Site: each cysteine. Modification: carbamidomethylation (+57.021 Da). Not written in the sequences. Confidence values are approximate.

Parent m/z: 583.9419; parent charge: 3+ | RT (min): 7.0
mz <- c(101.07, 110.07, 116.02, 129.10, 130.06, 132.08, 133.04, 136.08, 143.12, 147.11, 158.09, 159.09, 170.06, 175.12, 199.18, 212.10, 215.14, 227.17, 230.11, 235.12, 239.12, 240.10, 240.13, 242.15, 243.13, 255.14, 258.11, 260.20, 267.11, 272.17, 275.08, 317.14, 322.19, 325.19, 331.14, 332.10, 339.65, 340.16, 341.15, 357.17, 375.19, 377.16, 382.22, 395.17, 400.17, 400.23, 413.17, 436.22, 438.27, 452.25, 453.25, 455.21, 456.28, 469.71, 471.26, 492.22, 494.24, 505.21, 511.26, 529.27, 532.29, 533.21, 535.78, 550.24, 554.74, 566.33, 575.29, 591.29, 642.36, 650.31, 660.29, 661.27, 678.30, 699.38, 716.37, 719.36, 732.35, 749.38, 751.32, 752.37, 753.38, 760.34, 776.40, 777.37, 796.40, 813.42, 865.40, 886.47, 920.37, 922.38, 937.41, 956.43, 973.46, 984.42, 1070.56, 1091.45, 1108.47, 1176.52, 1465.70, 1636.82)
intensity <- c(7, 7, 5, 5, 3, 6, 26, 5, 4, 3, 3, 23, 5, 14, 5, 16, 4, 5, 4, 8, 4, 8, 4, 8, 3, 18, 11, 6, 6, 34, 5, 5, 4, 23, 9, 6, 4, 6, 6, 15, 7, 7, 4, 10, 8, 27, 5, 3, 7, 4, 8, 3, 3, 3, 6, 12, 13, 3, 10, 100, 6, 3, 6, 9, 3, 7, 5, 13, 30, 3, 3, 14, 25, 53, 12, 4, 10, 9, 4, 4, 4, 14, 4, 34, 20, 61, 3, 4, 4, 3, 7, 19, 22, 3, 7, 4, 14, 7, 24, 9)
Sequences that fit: {"WPHEQVCNGLEQPR": "confident"}
Mods: only the fixed ones; Elemental formula: C75H112N24O23S; Calculated mass: 1748.8053 Da; Mass error: -0.8 ppm; Intensity explained: 69%; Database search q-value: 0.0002; Stretches of unproven order: W1-E4
Peaks accounted for: immonium Q = 101.07, immonium H = 110.07, immonium C(cam) = 133.04, y1-NH3 = 158.09, immonium W = 159.09, y1 = 175.12, int. LE-CO = 215.14, int. EQ-CO = 230.11, int. PH = 235.12, int. HE-CO = 239.12, int. EQ-H2O = 240.10, int. LE = 243.13, y2-NH3 = 255.14, int. EQ = 258.11, int. HE = 267.11, y2 = 272.17, int. CN = 275.08, b5-NH3²⁺ = 331.14, int. CNG = 332.10, b5²⁺ = 339.65, int. HEQ-H2O = 377.16, y3-H2O = 382.22, int. HEQ = 395.17, y3 = 400.23, int. PHEQ = 492.22, int. HEQV = 494.24, y4-H2O = 511.26, y4 = 529.27, b4 = 550.24, b9²⁺ = 554.74, int. PHEQV = 591.29, y5 = 642.36, a5 = 650.31, b5-H2O = 660.29, b5-NH3 = 661.27, b5 = 678.30, y6 = 699.38, int. PHEQVC = 751.32, b6-NH3 = 760.34, b6 = 777.37, y7-NH3 = 796.40, y7 = 813.42, b7-NH3 = 920.37, b7 = 937.41, y8-NH3 = 956.43, y8 = 973.46, b9-NH3 = 1091.45, b9 = 1108.47

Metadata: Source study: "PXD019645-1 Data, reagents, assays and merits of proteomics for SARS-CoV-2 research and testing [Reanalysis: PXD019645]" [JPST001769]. Enzyme used for proteolysis: trypsin. Mass spectrometer: Orbitrap Fusion Lumos.